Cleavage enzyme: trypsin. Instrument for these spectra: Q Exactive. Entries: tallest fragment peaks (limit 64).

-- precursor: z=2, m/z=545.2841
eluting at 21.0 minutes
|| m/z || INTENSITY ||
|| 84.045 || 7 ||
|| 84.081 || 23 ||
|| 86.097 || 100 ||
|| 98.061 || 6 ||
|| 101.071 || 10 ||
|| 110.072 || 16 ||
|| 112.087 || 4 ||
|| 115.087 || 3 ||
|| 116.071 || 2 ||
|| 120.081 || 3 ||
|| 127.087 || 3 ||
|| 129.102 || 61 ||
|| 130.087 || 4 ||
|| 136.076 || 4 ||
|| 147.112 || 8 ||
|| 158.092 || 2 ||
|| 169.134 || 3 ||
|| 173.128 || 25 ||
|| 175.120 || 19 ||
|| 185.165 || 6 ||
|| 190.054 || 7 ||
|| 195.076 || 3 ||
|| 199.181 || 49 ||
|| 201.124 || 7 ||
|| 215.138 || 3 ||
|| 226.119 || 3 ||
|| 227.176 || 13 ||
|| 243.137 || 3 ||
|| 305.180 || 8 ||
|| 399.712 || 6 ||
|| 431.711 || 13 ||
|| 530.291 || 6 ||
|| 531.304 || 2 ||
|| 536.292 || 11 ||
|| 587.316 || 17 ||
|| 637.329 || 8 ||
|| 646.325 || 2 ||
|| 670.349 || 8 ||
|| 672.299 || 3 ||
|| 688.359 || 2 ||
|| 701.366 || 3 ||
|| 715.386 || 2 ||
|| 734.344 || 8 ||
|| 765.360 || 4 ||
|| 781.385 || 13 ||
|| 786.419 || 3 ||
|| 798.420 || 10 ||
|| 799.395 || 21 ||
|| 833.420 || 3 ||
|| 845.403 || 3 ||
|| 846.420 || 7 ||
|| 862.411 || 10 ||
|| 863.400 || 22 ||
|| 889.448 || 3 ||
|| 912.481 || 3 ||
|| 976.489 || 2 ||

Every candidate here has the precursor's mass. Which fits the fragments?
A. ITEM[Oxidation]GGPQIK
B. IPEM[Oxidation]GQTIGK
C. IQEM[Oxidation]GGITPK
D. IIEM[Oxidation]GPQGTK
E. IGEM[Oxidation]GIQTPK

D, that is, IIEM[Oxidation]GPQGTK.

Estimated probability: 0.99
Fragment matches: {"y_1+": 147.112, "y_3+": 305.180, "y_5+": 530.291, "y_6+": 587.316, "y_7+": 734.344, "y_8+": 863.400, "y_9+": 976.489, "b_2+": 227.176, "y_1-H2O+": 129.102, "y_1-NH3+": 130.087, "y_7-CH4SO+": 670.349, "y_8-CH4SO+": 799.395, "y_9-CH4SO+": 912.481, "a_2+": 199.181, "immonium E-H2O": 84.045, "immonium K-NH3": 84.081, "immonium L/I": 86.097, "immonium Q": 101.071}